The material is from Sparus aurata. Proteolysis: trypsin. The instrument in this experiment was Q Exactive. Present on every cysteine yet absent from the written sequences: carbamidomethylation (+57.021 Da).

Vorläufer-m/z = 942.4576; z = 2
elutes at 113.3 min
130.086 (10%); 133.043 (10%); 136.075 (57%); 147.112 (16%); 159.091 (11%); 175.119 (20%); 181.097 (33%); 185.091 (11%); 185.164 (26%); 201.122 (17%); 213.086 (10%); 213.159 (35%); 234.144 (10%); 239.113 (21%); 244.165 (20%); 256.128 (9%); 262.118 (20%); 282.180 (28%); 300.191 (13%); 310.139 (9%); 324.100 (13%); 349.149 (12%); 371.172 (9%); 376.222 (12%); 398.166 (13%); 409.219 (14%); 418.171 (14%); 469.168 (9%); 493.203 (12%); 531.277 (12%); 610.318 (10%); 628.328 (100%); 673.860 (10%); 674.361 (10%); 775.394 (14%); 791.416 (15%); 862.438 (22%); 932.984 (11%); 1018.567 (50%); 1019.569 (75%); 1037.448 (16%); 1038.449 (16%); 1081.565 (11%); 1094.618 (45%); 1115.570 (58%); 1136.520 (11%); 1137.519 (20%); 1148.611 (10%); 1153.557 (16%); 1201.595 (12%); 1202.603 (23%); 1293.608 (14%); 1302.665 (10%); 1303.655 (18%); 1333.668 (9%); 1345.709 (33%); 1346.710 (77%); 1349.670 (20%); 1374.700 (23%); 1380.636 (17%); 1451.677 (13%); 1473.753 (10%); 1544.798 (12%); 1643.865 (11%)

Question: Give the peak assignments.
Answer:
y1 +K: 147.112
y2 +S: 234.144
y5 +PAE: 531.277
y6 +P: 628.328
y7 +F: 775.394
y11: 1115.570
y12 +S: 1202.603
y13 +F: 1349.670
b2 +FN: 262.118
b3 +S: 349.149
y1-NH3: 130.086
y6-H2O: 610.318
b4-H2O: 418.171

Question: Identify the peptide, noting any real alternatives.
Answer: FNSSVFSPGVSFPPAESK
Confidence in the match: fairly high, 90%
Other candidates: none close
Apparently also in the isolation window: LSVMASGVVSTIQDHYSS [z=2] - b2 201.122, b3 300.191, y4 493.203, y9 1037.448, y10 1136.520